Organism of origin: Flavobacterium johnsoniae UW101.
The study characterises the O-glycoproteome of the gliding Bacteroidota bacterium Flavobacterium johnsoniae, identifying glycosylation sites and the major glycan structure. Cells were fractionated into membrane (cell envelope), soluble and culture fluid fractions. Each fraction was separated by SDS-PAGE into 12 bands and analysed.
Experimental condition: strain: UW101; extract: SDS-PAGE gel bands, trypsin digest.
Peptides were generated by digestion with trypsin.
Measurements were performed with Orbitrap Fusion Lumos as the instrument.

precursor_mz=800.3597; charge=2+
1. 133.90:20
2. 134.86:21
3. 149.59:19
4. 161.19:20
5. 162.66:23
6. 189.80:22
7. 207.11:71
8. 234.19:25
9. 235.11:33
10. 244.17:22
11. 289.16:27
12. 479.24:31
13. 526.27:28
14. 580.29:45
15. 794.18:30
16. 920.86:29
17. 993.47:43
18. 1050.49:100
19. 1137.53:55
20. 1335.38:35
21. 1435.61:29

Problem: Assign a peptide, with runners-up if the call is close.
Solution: AYNNSGGENITW(kyn)NR - fairly high

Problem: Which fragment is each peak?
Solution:
289.16 y(2)
479.24 y(3)
580.29 y(4)
993.47 y(8)
1050.49 y(9)
1137.53 y(10)
235.11 b(2)
207.11 a(2)

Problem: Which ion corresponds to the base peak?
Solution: mz=1050.49; ion=y(9); description=the last 9 residues (GGENITWNR), charge 1+

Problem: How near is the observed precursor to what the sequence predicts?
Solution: The calculated m/z is 800.3610, so the error is -1.6 ppm.

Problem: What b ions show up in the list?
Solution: b2.

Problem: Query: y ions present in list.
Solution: y2, y3, y4, y8, y9 and y10.